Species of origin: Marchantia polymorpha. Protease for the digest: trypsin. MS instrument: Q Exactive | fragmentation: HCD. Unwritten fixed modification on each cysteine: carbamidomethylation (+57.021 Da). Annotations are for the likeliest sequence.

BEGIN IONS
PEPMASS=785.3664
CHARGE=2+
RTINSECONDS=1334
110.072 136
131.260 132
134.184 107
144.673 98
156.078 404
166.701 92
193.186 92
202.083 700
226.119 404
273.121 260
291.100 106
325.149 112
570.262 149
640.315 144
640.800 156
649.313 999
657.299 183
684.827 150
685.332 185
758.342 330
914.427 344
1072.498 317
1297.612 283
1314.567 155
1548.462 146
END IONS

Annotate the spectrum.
[(110.072, "immonium H"), (156.078, "y_1"), (202.083, "b_2"), (226.119, "internal PQ"), (273.121, "b_3"), (570.262, "y_6"), (640.315, "y_14-H2O^2+"), (640.800, "y_14-NH3^2+"), (649.313, "y_14^2+"), (657.299, "y_7"), (684.827, "y_15^2+"), (685.332, "y_15^2+ M+1"), (758.342, "y_8"), (914.427, "y_10"), (1072.498, "y_12"), (1297.612, "y_14")]

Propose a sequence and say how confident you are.
SNAPQGTGVTSGANATH (99%)

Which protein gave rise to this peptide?
SH3 domain-containing protein (AXG93_4201s1390, A0A176WAX3), residues 436 to 452; number of other genes with the same peptide: 1.

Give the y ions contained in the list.
y1, y6, y7, y8, y10, y12, y14 and y15.